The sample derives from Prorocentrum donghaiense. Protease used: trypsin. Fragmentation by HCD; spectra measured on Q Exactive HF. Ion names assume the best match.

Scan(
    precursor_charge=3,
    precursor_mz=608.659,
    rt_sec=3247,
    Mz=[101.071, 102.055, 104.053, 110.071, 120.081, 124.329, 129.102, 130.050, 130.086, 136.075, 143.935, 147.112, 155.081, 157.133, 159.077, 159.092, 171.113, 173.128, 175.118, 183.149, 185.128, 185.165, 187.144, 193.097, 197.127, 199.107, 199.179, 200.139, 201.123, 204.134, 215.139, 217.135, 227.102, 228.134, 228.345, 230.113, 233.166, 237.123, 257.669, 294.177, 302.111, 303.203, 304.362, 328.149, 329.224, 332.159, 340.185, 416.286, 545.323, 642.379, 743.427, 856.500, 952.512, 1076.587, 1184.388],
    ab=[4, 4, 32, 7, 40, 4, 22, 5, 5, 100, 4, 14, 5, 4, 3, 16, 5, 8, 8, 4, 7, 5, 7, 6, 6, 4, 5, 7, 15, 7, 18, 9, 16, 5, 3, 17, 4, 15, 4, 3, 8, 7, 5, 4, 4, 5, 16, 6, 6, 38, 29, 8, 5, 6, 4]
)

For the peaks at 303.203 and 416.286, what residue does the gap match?
The peaks are 113.083 apart, matching leucine or isoleucine (L/I) with residue mass 113.084.

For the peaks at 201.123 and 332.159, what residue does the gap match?
Between the peaks lies a gap of 131.036, matching methionine (M), for which the residue mass is 131.040.

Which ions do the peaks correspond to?
y1 +K	147.112
y2 +G	204.134
y3 +V	303.203
y4 +L	416.286
y5 +E	545.323
y6 +P	642.379
y7 +T	743.427
y8 +I	856.500
y10 +GY	1076.587
b2 +IS	201.123
b3 +M	332.159
y1-H2O	129.102
y1-NH3	130.086
a2	173.128
int LA-CO	157.133
int TP-CO	171.113
int LA	185.128
int IT-CO	187.144
int IT-H2O	197.127
int TP	199.107
int IT	215.139
int PE	227.102
int TPE	328.149
int PEL	340.185
imm. E	102.055
imm. M	104.053
imm. Y	136.075

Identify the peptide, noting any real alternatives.
ISMLATMGYITPELVGK
Conf.: 99%
Alternatives: none found

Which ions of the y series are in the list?
y1, y2, y3, y4, y5, y6, y7, y8 and y10.

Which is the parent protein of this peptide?
Uncharacterized protein (PCOR1329_LOCUS63015, A0ABN9W0X4, Prorocentrum cordatum), residues 319 to 335.

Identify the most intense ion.
The annotation at m/z 136.075 is imm. Y, which stands for the immonium ion of tyrosine.

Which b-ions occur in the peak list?
b2 and b3.